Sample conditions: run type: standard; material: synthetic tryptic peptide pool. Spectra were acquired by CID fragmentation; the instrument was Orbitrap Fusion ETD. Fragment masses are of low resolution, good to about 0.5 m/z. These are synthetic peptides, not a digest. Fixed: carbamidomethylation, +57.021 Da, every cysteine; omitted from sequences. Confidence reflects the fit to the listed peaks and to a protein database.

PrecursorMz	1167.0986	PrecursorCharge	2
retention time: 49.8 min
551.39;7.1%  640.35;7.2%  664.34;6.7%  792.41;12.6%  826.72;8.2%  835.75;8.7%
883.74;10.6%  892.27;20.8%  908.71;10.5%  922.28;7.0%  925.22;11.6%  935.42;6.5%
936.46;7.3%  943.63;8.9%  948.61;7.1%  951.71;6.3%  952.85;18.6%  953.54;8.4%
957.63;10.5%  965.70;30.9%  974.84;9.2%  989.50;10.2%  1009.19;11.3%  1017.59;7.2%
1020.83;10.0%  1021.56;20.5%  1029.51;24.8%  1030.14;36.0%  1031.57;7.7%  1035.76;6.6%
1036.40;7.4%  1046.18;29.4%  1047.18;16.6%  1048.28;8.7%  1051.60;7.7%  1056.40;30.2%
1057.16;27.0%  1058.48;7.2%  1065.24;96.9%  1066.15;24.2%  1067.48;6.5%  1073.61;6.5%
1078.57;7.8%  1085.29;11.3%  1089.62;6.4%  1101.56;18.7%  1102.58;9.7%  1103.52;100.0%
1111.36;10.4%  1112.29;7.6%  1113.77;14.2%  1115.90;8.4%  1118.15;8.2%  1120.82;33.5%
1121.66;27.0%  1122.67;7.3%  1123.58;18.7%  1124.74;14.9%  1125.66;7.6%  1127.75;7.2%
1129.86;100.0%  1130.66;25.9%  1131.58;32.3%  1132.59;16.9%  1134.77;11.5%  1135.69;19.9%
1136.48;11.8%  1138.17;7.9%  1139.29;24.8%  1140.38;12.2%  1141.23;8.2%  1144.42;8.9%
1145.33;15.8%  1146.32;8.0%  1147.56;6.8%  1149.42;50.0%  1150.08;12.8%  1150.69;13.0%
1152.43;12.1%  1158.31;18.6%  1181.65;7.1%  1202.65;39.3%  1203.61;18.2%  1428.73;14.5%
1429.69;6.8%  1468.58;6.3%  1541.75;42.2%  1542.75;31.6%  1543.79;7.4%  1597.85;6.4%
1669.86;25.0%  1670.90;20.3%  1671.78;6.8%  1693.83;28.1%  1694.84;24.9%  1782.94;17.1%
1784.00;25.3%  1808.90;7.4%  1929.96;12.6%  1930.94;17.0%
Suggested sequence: NQLGLNPQSHLPELQLFQAEG (confidence 0.99)
Modifications: none | Elemental formula: C103H161N29O33 | Calculated monoisotopic mass: 2332.1812 Da | Mass error: +0.6 ppm | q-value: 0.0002 | Precursor neutral mass: 2332.183 Da | Termini: one end was not made by the enzyme
Fragment ions: 551.39 (y5); 640.35 (b6); 664.34 (y6); 792.41 (y7); 935.42 (b9-17); 965.70 (b17^2+); 989.50 (y18^2+); 1017.59 (y9-17); 1029.51 (b18^2+); 1046.18 (y19^2+); 1065.24 (b19^2+); 1089.62 (b10); 1129.86 (b20^2+); 1131.58 (y10); 1132.59 (y10 13C); 1158.31 (precursor-18^2+); 1202.65 (b11); 1203.61 (b11 13C); 1428.73 (b13); 1429.69 (b13 13C); 1541.75 (b14); 1542.75 (b14 13C); 1669.86 (b15); 1670.90 (b15 13C); 1693.83 (y15); 1694.84 (y15 13C); 1782.94 (b16); 1929.96 (b17); 1930.94 (b17 13C)